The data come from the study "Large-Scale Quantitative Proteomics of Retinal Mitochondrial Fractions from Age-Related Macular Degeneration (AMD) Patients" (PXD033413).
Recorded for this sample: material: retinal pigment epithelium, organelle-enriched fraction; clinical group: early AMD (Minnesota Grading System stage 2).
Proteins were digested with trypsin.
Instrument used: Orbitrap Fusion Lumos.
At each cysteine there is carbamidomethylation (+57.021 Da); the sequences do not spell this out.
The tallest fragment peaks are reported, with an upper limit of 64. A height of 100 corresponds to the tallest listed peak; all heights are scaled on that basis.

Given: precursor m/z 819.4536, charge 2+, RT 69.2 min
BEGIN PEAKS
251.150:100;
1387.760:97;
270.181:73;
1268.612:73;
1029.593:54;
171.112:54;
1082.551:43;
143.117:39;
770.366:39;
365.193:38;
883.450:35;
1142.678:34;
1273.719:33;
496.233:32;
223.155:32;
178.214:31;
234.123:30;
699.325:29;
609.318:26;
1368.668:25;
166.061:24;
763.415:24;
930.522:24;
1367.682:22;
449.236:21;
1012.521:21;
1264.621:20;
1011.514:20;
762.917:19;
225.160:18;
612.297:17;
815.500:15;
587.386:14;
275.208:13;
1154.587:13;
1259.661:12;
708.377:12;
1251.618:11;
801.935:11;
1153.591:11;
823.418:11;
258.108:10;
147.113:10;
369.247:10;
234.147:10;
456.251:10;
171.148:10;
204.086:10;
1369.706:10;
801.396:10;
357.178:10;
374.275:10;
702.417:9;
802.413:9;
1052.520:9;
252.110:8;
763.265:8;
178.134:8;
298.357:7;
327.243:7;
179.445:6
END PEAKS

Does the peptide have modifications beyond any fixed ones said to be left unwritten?
None.

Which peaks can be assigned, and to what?
147.113 (y1); 275.208 (y2); 374.275 (y3); 587.386 (y5); 702.417 (y6); 815.500 (y7); 930.522 (y8); 1029.593 (y9); 1142.678 (y10); 1273.719 (y11); 1387.760 (y12); 762.917 (y13^2); 251.150 (b2); 365.193 (b3); 496.233 (b4); 609.318 (b5); 708.377 (b6); 823.418 (b7); 1264.621 (b11); 223.155 (a2); 252.110 (HN internal); 763.415 (y13^2 iso1)

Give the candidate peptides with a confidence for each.
LHNMIVDLDNVVKK, confident
Likely co-fragmented peptide: AVVVNAAQLASYSQSK, charge 2, m/z 818.44; its peaks: 171.112 (b2); 234.147 (y2); 270.181 (b3); 369.247 (b4); 449.236 (y4); 612.297 (y5); 770.366 (y7); 883.450 (y8); 1011.514 (y9); 1082.551 (y10); 1153.591 (y11)